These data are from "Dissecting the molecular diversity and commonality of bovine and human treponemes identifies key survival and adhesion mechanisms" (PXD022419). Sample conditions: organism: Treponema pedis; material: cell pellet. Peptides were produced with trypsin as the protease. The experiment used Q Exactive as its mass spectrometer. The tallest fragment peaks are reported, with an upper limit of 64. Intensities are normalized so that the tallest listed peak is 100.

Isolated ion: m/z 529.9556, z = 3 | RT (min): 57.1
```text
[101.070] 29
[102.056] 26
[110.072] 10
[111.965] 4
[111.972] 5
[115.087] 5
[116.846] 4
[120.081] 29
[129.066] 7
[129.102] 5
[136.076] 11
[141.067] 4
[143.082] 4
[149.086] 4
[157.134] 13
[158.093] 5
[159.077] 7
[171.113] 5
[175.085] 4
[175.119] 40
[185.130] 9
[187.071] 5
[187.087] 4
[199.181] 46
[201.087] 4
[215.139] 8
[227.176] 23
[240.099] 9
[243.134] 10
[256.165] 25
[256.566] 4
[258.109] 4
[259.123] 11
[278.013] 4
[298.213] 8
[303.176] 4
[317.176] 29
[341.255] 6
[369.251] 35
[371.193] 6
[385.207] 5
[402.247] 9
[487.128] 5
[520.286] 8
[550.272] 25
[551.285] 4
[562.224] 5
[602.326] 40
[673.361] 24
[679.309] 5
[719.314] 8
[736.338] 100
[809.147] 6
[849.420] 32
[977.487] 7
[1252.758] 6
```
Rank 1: LIAALEQLGENNFR
ID confidence: 99%
Mods: none | Formula: C70H114N20O22 | Calculated monoisotopic mass: 1586.8417 Da | Share of listed intensity explained: 71% | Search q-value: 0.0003 | Protein: Histidine--tRNA ligase (hisS, S5ZN09) | Position in protein: 330-343 | Precursor neutral mass: 1586.845 Da | Stretches of unproven order: L5-E6, N11-F13
Marked peaks:
```text
[101.070] 29 [immonium Q]
[102.056] 26 [immonium E]
[110.072] 10 [unassigned]
[111.965] 4 [unassigned]
[111.972] 5 [unassigned]
[115.087] 5 [internal AA-CO]
[116.846] 4 [unassigned]
[120.081] 29 [immonium F]
[129.066] 7 [unassigned]
[129.102] 5 [unassigned]
[136.076] 11 [unassigned]
[141.067] 4 [unassigned]
[143.082] 4 [internal AA]
[149.086] 4 [unassigned]
[157.134] 13 [internal IA-CO]
[158.093] 5 [y1-NH3]
[159.077] 7 [internal GE-CO]
[171.113] 5 [internal LG]
[175.085] 4 [unassigned]
[175.119] 40 [y1]
[185.130] 9 [internal IA]
[187.071] 5 [internal GE]
[187.087] 4 [unassigned]
[199.181] 46 [a2]
[201.087] 4 [unassigned]
[215.139] 8 [internal LE-CO]
[227.176] 23 [b2]
[240.099] 9 [internal EQ-H2O]
[243.134] 10 [internal LE]
[256.165] 25 [internal IAA]
[256.566] 4 [unassigned]
[258.109] 4 [internal EQ]
[259.123] 11 [unassigned]
[278.013] 4 [unassigned]
[298.213] 8 [b3]
[303.176] 4 [unassigned]
[317.176] 29 [unassigned]
[341.255] 6 [a4]
[369.251] 35 [b4]
[371.193] 6 [internal LEQ]
[385.207] 5 [internal AALE]
[402.247] 9 [unassigned]
[487.128] 5 [unassigned]
[520.286] 8 [unassigned]
[550.272] 25 [y4]
[551.285] 4 [unassigned]
[562.224] 5 [unassigned]
[602.326] 40 [unassigned]
[673.361] 24 [unassigned]
[679.309] 5 [y5]
[719.314] 8 [y6-NH3]
[736.338] 100 [y6]
[809.147] 6 [unassigned]
[849.420] 32 [y7]
[977.487] 7 [y8]
[1252.758] 6 [unassigned]
```